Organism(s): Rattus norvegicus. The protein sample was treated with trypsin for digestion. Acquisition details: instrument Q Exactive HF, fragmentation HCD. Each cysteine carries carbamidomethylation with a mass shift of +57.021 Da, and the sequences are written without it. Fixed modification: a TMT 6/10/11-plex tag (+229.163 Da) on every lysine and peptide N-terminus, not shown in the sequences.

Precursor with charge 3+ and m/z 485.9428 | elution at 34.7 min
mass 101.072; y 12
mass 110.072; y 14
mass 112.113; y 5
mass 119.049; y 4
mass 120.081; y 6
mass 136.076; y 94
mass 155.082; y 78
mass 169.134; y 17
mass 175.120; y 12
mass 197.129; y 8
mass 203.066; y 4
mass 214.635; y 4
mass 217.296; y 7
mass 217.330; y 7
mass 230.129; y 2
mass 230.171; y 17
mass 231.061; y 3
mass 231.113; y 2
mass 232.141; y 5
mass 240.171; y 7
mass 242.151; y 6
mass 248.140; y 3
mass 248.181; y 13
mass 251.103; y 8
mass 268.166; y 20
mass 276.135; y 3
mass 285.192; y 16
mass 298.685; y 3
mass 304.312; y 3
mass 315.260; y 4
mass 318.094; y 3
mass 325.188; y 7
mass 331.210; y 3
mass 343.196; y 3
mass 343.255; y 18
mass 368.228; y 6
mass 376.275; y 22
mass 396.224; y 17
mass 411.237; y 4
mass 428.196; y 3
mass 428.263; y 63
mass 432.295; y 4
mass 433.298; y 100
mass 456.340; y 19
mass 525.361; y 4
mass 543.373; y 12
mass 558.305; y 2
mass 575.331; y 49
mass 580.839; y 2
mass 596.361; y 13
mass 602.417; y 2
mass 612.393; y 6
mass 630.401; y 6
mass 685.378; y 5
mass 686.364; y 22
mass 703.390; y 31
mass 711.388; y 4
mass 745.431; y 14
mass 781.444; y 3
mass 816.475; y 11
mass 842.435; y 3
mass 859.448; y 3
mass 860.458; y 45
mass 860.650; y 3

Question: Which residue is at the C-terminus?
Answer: The residue is lysine (K).

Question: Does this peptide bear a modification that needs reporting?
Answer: No.

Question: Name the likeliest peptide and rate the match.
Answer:
1) ILSSDDYGK (almost certain)

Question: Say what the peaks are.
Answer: imm. Y at 136.076, internal SD at 203.066, intact tag at 230.171, internal DD at 231.061, y3 2+ at 298.685, a1 at 315.260, internal SDD at 318.094, b1 at 343.255, y1 at 376.275, y2 at 433.298, b2 at 456.340, b3-H2O at 525.361, b3 at 543.373, y3 at 596.361, b4-H2O at 612.393, b4 at 630.401, y4 at 711.388, b5 at 745.431, b6 at 860.458

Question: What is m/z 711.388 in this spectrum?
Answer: m/z: 711.388 | Ion: y4 | Description: the last 4 residues (DYGK), charge 1+

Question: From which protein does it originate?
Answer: Spectrin beta chain (Sptbn1, A6JQC5), residues 660 to 668.

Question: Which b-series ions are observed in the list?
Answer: b1, b2, b3, b4, b5 and b6.

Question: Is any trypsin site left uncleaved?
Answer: Missed sites: 0.